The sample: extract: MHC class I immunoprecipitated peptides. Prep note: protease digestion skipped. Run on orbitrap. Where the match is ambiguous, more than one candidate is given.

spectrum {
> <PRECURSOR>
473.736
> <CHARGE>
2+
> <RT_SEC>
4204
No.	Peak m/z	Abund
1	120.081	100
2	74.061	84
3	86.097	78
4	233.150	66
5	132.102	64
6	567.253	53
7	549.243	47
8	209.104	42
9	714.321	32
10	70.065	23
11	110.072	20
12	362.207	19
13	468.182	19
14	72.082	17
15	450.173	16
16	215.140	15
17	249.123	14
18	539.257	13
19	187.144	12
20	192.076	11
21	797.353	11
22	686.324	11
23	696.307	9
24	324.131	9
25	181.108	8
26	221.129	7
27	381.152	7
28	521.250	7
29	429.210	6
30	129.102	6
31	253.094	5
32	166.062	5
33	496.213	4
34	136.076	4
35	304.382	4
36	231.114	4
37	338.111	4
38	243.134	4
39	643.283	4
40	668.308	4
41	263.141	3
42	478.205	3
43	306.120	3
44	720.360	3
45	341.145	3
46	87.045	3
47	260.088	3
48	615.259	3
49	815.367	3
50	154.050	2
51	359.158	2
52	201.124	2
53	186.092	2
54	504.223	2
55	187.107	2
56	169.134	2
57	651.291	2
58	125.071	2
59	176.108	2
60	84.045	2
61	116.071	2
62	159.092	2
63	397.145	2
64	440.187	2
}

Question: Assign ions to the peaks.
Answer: 132.10 = y1 +L | 233.15 = y2 +T | 209.10 = b2 +AH | 324.13 = b3 +D | 381.15 = b4 +G | 468.18 = b5 +S | 567.25 = b6 +V | 714.32 = b7 +F | 815.37 = b8 +T | 215.14 = y2-H2O | 362.21 = y3-H2O | 720.36 = y7-H2O | 429.21 = y8-H2O²⁺ | 306.12 = b3-H2O | 450.17 = b5-H2O | 549.24 = b6-H2O | 696.31 = b7-H2O | 797.35 = b8-H2O | 181.11 = a2 | 440.19 = a5 | 539.26 = a6 | 686.32 = a7 | 187.11 = int(SV) | 221.13 = int(FT-CO) | 231.11 = int(FT-H2O) | 249.12 = int(FT) | 253.09 = int(HD) | 260.09 = int(DGS) | 359.16 = int(DGSV) | 397.15 = int(HDGS) | 72.08 = immonium V | 74.06 = immonium T | 86.10 = immonium L/I | 110.07 = immonium H | 120.08 = immonium F

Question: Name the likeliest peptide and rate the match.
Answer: AHDGSVFTL
Estimated probability: 99%

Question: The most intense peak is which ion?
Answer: Ion immonium F is the peak at m/z 120.081: the immonium ion of phenylalanine.